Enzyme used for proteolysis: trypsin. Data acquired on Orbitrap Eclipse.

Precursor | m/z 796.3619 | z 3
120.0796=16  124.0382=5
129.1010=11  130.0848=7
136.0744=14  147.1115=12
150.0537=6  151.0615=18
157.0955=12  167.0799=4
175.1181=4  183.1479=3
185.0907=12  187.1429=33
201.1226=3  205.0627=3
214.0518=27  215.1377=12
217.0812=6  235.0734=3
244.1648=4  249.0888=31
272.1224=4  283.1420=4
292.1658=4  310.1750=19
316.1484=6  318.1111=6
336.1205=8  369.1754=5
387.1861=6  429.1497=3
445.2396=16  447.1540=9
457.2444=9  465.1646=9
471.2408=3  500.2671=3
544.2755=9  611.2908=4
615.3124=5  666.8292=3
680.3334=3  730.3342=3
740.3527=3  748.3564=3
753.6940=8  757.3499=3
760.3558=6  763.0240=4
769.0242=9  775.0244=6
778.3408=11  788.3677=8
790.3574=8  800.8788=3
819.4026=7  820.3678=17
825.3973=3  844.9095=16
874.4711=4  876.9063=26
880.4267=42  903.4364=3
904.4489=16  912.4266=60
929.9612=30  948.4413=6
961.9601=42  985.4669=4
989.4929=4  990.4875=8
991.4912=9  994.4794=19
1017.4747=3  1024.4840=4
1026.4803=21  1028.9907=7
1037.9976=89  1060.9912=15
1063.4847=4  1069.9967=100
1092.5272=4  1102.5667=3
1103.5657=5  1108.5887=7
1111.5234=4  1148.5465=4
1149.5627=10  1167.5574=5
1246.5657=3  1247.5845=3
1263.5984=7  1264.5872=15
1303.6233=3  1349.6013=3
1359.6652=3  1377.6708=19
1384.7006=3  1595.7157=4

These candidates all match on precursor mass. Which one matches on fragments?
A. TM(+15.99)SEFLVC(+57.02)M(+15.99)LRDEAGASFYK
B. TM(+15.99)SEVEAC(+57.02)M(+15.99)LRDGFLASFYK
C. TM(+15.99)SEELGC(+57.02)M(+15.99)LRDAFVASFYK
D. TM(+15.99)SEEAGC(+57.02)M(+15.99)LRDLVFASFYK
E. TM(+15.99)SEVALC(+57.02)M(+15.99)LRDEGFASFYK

(E)

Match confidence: confident
What each peak is: 120.0796 -> imm(F), 129.1010 -> y1-H2O, 130.0848 -> y1-NH3, 136.0744 -> imm(Y), 147.1115 -> y1, 185.0907 -> b2-CH4SO, 217.0812 -> int. SE, 235.0734 -> int. M(+15.99)S, 249.0888 -> b2, 272.1224 -> b3-CH4SO, 292.1658 -> y2-H2O, 310.1750 -> y2, 316.1484 -> int. SEV, 318.1111 -> b3-H2O, 336.1205 -> b3, 387.1861 -> int. SEVA, 447.1540 -> b4-H2O, 457.2444 -> y3, 465.1646 -> b4, 544.2755 -> y4, 615.3124 -> y5, 666.8292 -> y11++, 730.3342 -> b7-H2O, 740.3527 -> y12++, 748.3564 -> b7, 775.0244 -> precursor-CH4SO+++, 788.3677 -> y13-CH4SO++, 790.3574 -> precursor-H2O+++, 819.4026 -> y7, 820.3678 -> y13++, 844.9095 -> y14-CH4SO++, 876.9063 -> y14++, 880.4267 -> y15-CH4SO++, 912.4266 -> y15++, 929.9612 -> y16-CH4SO++, 948.4413 -> y8, 961.9601 -> y16++, 994.4794 -> y17-CH4SO++, 1017.4747 -> y17-H2O++, 1026.4803 -> y17++, 1037.9976 -> y18-CH4SO++, 1060.9912 -> y18-H2O++, 1063.4847 -> y9, 1069.9967 -> y18++